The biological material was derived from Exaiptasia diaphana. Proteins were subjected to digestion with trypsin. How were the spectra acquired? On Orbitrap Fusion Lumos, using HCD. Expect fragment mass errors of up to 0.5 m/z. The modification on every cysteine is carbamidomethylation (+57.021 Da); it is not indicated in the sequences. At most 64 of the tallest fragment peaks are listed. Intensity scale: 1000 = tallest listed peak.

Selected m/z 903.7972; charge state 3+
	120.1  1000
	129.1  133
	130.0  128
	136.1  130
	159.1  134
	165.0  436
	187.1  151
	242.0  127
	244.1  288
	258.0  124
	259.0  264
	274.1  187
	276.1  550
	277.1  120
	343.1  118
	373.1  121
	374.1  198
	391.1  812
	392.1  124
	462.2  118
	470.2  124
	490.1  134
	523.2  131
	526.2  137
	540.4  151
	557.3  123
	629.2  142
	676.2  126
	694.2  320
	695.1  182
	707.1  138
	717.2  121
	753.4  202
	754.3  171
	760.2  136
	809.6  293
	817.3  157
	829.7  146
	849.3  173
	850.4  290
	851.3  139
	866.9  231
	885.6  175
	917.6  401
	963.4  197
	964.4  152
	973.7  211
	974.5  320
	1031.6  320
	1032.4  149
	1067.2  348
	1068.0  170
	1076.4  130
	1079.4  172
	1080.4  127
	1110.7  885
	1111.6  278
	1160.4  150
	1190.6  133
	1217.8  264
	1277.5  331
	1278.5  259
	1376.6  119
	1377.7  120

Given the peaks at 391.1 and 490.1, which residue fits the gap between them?
Delta = 99.0; match: valine (V) (residue mass 99.1).

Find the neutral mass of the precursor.
Multiplying (m/z − 1.00728) by 3 gives a neutral mass of 2708.370 Da.

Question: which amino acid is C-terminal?
Residue: lysine (K).

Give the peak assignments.
276.1 [y2 +EK], 526.2 [y4 +SY], 694.2 [y6 +PA], 850.4 [y7 +R], 963.4 [y8 +I], 1076.4 [y9 +I], 1190.6 [y10 +N], 1277.5 [y11 +S], 1376.6 [y12 +V], 753.4 [y13 2+ +Q], 809.6 [y14 2+ +L], 866.9 [y15 2+ +D], 917.6 [y16 2+ +T], 974.5 [y17 2+ +L], 1031.6 [y18 2+ +D], 1067.2 [y19 2+ +A], 1110.7 [y20 2+ +S], 1160.4 [y21 2+ +V], 391.1 [b3 +FQD], 490.1 [b4 +V], 717.2 [b13 2+], 760.2 [b14 2+ +S], 817.3 [b15 2+ +N], 129.1 [y1-H2O], 676.2 [y6-H2O], 373.1 [b3-H2O], 374.1 [b3-NH3], 462.2 [a4], 258.0 [b2-H2O or y2-H2O], 259.0 [b2-NH3 or y2-NH3], 1217.8 [y22 2+ or b22 2+], 120.1 [F immonium], 136.1 [Y immonium], 392.1 [b3 iso1], 695.1 [y6 iso1], 851.3 [y7 iso1], 964.4 [y8 iso1], 1278.5 [y11 iso1], 1377.7 [y12 iso1]

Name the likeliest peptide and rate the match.
#1 FQDVSADLTDLQVSNIIRPASYEK - confident, 99%

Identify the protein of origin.
Band 7 domain-containing protein (A0A913Y6L4), residues 163 to 186.

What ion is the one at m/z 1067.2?
That peak, m/z 1067.2, is y19 2+: the last 19 residues (ADLTDLQVSNIIRPASYEK), charge 2+.